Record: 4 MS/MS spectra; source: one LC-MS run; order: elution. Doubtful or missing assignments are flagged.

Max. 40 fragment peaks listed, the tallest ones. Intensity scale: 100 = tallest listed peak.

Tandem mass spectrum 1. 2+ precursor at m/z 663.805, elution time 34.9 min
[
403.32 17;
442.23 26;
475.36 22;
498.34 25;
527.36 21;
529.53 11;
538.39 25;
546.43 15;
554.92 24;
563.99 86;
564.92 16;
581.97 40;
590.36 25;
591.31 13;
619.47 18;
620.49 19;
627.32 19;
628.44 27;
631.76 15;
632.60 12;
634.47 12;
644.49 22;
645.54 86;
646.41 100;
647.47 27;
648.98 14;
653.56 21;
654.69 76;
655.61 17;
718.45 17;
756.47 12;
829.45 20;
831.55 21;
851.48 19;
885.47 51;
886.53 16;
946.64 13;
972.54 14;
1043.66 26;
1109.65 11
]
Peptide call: YSEDLKDAQEK with an M+1 precursor
Reliability: about even
Other contenders: n/a
Peak identities:
y4	475.36
y7	831.55
y8	946.64
y9 2+	538.39
y10 2+	581.97
b7	851.48
y5 or b5-H2O	590.36
y6 or b6-H2O	718.45
parent-H2O 2+	654.69

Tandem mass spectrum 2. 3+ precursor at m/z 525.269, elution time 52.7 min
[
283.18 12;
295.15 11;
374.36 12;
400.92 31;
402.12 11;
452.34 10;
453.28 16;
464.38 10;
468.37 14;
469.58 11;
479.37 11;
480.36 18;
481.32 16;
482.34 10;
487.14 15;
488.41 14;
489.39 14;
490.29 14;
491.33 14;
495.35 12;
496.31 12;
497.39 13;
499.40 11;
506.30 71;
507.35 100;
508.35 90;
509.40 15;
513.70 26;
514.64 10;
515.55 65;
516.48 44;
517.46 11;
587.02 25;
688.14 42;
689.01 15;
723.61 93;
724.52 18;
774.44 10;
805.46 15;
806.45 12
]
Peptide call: KASDAEGDVAALN(+0.98)RR
Reliability: about even
Other contenders: n/a
Peak identities:
y7 2+	400.92
y9 2+	487.14
y11 2+	587.02
y13 2+	688.14
y14 2+	723.61
b8	774.44
b11-H2O 2+	499.40

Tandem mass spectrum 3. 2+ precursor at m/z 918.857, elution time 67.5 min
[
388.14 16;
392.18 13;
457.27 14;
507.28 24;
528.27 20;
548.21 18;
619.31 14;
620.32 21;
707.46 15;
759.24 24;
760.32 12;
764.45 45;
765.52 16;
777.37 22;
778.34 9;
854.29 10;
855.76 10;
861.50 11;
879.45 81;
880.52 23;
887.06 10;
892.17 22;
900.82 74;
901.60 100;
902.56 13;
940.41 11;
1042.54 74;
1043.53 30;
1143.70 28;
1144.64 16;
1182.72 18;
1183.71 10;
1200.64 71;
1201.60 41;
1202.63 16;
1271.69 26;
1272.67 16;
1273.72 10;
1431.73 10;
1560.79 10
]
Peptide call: EM(+15.99)EC(+57.02)AGTYDGSIDAC(+71.04)K
Reliability: more likely than not
Other contenders: n/a
Peak identities:
y3	392.18
y4	507.28
y5	620.32
y6	707.46
y7	764.45
y8	879.45
y9	1042.54
y10	1143.70
y11	1200.64
y12	1271.69
y13	1431.73
y14	1560.79
y8-H2O	861.50
b3-H2O	388.14
b4-H2O	548.21
b5-H2O	619.31
b7-H2O	777.37
b8-H2O	940.41
y7 isotope	765.52
b7-H2O isotope	778.34
y8 isotope	880.52
y9 isotope	1043.53
y10 isotope	1144.64
y11 isotope	1201.60
y12 isotope	1272.67

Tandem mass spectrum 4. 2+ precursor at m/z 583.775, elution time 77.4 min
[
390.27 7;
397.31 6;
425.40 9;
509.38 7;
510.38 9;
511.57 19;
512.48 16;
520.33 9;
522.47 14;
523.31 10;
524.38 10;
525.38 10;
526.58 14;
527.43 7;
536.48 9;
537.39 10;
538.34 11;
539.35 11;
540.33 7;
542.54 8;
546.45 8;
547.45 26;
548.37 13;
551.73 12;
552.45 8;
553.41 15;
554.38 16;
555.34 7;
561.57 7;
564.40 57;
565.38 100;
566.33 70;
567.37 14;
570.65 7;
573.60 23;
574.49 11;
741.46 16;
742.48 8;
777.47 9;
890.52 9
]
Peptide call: M(+15.99)ELQEMQ(+0.98)LK
Reliability: less likely
Other contenders: M(+15.99)EIQEMQ(+0.98)LK, less likely
The I/L forms fit the peaks equally well.
Peak identities, taking the likeliest candidate:
y4	520.33
y6	777.47
y7	890.52
y8 2+	510.38
b3	390.27

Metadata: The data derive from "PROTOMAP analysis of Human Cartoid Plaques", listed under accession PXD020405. Sample species: Homo sapiens. Experimental condition: material: carotid atherosclerotic plaque tissue; clinical group: carotid atherosclerosis; method: SDS-PAGE in-gel tryptic digest, label-free LC-MS/MS; fraction: gel band 14. Protease for the digest: trypsin. Precursor fragmentation: CID. MS2 resolution: low (0.5 m/z tolerance).